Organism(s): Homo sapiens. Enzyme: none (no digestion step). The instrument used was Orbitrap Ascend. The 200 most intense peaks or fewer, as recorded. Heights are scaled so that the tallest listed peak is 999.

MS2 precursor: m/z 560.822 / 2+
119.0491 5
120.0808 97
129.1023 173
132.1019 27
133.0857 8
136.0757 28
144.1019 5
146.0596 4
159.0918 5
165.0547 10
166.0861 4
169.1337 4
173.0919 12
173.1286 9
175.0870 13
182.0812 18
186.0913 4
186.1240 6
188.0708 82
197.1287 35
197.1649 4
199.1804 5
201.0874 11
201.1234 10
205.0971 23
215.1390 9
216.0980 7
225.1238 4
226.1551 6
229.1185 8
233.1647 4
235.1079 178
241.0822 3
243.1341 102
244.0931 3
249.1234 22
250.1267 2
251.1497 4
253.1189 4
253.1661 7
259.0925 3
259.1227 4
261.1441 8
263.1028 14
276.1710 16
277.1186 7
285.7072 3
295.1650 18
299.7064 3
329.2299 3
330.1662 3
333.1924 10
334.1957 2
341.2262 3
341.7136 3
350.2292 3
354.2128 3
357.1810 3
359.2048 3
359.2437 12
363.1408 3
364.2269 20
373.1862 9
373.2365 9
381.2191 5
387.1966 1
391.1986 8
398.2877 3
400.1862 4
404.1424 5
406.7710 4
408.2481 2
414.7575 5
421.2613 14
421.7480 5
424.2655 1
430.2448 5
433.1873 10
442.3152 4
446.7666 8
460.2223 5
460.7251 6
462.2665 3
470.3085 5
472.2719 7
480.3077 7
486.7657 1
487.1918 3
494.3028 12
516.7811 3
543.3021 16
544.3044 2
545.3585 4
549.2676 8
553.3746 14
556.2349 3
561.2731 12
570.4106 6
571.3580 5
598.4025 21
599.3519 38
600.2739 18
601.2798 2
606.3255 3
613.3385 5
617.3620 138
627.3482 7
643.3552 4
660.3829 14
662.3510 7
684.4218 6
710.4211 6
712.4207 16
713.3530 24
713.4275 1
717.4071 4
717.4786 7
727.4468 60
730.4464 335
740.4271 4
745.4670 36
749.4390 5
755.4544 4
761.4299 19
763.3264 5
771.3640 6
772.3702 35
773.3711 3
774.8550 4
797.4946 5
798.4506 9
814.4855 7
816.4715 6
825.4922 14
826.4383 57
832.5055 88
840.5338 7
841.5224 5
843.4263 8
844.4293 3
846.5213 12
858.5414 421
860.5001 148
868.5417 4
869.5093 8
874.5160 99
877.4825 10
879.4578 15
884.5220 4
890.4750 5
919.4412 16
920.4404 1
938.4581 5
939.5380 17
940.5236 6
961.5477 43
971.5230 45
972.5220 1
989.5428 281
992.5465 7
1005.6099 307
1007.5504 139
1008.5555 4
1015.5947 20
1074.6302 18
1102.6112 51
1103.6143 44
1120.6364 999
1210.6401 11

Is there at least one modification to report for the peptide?
No, nothing to report.

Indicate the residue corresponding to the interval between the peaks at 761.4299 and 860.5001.
The gap comes to 99.0702. The residue that fits is valine (V), residue mass 99.0684.

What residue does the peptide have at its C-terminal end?
That is leucine or isoleucine (L/I).

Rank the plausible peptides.
DFKIRTVEI (0.99)

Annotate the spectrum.
120.0808  imm(F)
132.1019  y1
173.1286  TV-CO internal
201.1234  TV internal
229.1185  VE internal
235.1079  a2
243.1341  y2-H2O
261.1441  y2
263.1028  b2
276.1710  FK internal
330.1662  TVE internal
373.1862  b3-H2O
381.2191  b6^2
391.1986  b3
398.2877  KIR internal
421.2613  y7-NH3^2
421.7480  b7-H2O^2
470.3085  IRTV internal
486.7657  b8-NH3^2
494.3028  y8-H2O^2
545.3585  FKIR internal
599.3519  y5-H2O
617.3620  y5
643.3552  b5-NH3
660.3829  b5
730.4464  y6
761.4299  b6
832.5055  a7
840.5338  y7-H2O
841.5224  y7-NH3
858.5414  y7
860.5001  b7
961.5477  a8
971.5230  b8-H2O
972.5220  b8-H2O 13C
989.5428  b8
1005.6099  y8
1120.6364  parent

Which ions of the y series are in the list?
y1, y2, y5, y6, y7 and y8.

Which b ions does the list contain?
b2, b3, b5, b6, b7 and b8.

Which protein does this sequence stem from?
Ras-related protein Rab-35 (RAB35, Q15286), residues 44 to 52.